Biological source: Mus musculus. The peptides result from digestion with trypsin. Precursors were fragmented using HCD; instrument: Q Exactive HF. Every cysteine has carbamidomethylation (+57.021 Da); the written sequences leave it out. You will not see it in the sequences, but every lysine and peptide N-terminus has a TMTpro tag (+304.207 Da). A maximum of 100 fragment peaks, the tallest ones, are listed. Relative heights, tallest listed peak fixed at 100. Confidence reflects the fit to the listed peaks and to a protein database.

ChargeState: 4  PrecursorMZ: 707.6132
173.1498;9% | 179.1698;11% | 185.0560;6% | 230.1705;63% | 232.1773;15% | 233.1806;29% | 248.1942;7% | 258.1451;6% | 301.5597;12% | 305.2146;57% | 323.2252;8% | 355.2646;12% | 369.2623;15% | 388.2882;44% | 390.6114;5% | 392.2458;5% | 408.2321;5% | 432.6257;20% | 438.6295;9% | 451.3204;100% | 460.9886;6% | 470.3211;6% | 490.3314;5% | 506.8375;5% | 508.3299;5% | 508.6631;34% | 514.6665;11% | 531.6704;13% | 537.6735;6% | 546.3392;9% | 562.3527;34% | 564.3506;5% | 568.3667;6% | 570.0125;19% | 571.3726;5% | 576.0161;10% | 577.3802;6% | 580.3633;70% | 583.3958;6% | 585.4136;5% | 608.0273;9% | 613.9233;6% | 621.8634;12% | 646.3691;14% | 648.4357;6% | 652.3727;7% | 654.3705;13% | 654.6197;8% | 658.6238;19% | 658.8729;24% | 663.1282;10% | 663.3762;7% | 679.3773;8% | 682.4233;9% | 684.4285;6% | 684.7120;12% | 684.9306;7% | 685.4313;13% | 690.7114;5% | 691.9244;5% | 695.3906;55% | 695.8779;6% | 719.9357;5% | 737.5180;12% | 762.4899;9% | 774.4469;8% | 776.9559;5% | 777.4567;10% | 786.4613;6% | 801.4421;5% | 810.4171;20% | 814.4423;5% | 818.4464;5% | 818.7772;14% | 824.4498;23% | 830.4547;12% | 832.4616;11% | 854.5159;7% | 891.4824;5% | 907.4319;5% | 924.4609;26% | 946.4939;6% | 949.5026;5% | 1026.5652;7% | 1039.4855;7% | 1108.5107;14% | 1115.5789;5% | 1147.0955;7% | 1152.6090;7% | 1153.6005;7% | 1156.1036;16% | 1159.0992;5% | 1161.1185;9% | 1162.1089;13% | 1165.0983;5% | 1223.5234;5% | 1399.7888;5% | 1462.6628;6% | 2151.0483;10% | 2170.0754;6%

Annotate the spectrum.
y1: 451.3204
y2: 580.3633
intact tag: 305.2146
y3: 695.3906
y2-H2O: 562.3527
y5: 924.4609
y4: 810.4171
b1++: 369.2623
y7-H3PO4: 1108.5107
b1: 737.5180
b6-H3PO4++: 762.4899
y6: 1039.4855
b4-H3PO4++: 648.4357
b3++: 613.9233
b2+++: 390.6114
y5-NH3: 907.4319
b2++: 585.4136

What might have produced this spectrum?
KKGS(ph)LDS(ph)DNDDEK (prob. 99%)